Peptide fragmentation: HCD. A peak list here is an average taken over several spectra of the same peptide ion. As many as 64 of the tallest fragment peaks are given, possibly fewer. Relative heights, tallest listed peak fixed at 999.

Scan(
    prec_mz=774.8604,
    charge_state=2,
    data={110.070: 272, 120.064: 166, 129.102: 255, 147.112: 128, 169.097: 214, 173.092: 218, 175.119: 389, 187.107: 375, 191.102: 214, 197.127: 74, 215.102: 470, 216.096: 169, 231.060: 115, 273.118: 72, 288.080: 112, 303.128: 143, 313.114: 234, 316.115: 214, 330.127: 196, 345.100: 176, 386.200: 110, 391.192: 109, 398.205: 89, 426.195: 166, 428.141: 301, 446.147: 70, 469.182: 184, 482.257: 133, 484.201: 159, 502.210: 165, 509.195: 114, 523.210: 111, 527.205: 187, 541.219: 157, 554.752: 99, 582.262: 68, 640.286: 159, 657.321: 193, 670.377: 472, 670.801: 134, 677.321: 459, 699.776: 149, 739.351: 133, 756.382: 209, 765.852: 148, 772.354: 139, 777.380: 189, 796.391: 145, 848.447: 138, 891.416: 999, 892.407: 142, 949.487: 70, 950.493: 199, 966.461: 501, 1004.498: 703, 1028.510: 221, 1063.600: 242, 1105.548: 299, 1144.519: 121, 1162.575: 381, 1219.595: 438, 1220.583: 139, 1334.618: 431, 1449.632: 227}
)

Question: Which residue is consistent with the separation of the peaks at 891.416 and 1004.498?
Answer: Gap of 113.082 observed, consistent with residue mass 113.084 for leucine or isoleucine (L/I).

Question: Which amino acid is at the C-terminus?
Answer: Threonine, written T.

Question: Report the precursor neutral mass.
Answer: With 1.00728 as the proton mass, (m/z − 1.00728) × 2 = 1547.706 Da.

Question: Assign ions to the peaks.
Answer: 120.064 y1 +T; 191.102 y2 +A; 677.321 y7; 891.416 y9 +DV; 1004.498 y10 +L; 1105.548 y11 +T; 1162.575 y12 +G; 1219.595 y13 +G; 1334.618 y14 +D; 1449.632 y15 +D; 215.102 b2 +VD; 330.127 b3 +D; 1028.510 b10; 173.092 y2-H2O; 527.205 b6-H2O; 640.286 b7-H2O; 670.801 b14-H2O^2+; 187.107 a2; 765.852 precursor-H2O^2+; 216.096 internal GGT; 231.060 internal DD; 288.080 internal DDG; 345.100 internal DDGG; 892.407 y9 isotope; 1220.583 y13 isotope

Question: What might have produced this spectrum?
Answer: VDDGGTLDVRN(deam)GGTAT (confidence 0.99)